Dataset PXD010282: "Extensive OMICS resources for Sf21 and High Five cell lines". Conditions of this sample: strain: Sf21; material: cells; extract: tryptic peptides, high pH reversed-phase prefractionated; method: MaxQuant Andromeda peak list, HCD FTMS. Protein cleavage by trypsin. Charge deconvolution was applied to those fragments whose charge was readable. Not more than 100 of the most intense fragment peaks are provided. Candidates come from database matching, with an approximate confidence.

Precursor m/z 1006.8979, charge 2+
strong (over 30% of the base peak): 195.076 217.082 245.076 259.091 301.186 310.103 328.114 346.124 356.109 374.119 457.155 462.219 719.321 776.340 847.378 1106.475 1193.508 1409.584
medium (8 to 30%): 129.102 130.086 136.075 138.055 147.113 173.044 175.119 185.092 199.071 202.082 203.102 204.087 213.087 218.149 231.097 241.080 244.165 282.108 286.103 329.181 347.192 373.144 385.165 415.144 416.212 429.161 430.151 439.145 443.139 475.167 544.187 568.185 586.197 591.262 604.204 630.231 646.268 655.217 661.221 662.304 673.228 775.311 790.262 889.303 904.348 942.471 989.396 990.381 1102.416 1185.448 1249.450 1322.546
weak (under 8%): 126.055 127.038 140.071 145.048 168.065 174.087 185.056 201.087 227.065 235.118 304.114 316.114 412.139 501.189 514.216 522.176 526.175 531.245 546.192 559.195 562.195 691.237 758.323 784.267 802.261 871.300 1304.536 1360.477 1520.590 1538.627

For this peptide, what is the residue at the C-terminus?
Residue: lysine (K).

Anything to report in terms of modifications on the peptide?
Yes. Modification(s): carbamidomethylation on C10.

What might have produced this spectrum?
ETDEESESVC[Carbamidomethyl]AGGAEDEAK
P(correct): 99%

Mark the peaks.
129.102 y1-H2O+, 130.086 y1-NH3+, 147.113 y1+, 199.071 int. TD-H2O, 201.087 int. AE, 203.102 a2+, 213.087 b2-H2O+, 217.082 int. TD, 218.149 y2+, 227.065 int. DE-H2O, 231.097 b2+, 241.080 int. EE-H2O, 245.076 int. DE, 259.091 int. EE, 286.103 int. SES-H2O, 304.114 int. SES, 316.114 int. AED, 328.114 b3-H2O+, 329.181 y3-H2O+, 346.124 b3+, 347.192 y3+, 356.109 int. DEE-H2O, 374.119 int. DEE, 457.155 b4-H2O+, 462.219 y4+, 475.167 b4+, 586.197 b5-H2O+, 591.262 y5+, 604.204 b5+, 662.304 y6+, 673.228 b6-H2O+, 691.237 b6+, 719.321 y7+, 758.323 y8-H2O+, 776.340 y8+, 847.378 y9+, 889.303 b8-H2O+, 989.396 y10-H2O+, 990.381 y10-NH3+, 1106.475 y11+, 1193.508 y12+, 1304.536 y13-H2O+, 1322.546 y13+, 1409.584 y14+, 1538.627 y15+

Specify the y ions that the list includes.
y1, y2, y3, y4, y5, y6, y7, y8, y9, y11, y12, y13, y14 and y15.

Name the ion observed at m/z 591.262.
For m/z 591.262, the assignment is y5+: the last 5 residues (EDEAK), charge 1+.

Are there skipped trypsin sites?
No missed sites.